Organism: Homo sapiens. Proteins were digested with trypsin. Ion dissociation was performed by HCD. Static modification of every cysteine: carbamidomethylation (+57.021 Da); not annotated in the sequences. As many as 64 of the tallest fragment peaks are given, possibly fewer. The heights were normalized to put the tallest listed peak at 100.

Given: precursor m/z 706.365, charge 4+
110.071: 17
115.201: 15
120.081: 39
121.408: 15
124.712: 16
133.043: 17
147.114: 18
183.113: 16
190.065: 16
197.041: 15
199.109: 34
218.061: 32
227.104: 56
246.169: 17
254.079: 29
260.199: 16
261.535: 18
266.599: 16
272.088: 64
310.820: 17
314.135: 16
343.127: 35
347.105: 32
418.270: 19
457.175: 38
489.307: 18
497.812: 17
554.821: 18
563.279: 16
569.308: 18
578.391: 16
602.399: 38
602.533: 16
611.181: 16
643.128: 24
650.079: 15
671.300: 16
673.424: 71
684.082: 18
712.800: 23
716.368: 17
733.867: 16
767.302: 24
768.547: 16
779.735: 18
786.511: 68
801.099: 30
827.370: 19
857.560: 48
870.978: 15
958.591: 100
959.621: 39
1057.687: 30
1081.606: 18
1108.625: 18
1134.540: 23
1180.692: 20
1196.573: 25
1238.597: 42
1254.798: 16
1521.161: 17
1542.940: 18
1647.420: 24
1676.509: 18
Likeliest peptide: [+42.0106]-NDANPETHAFVTSPEIVTALAIAGTLK - 90%
Mods: acetylation on the N-terminus; Protein: Aconitate hydratase, mitochondrial (ACO2, Q99798); Protein positions: 480-506; Species: Homo sapiens; Observed mass: 2821.431 Da
What each peak is: imm H (110.071), imm F (120.081), y1 (147.114), b2-H2O (254.079), y2 (260.199), b2 (272.088), internal SPE (314.135), b3 (343.127), y4 (418.270), b4 (457.175), y5 (489.307), y6 (602.399), y7 (673.424), b7-NH3 (767.302), y8 (786.511), y9 (857.560), y10 (958.591), y11 (1057.687)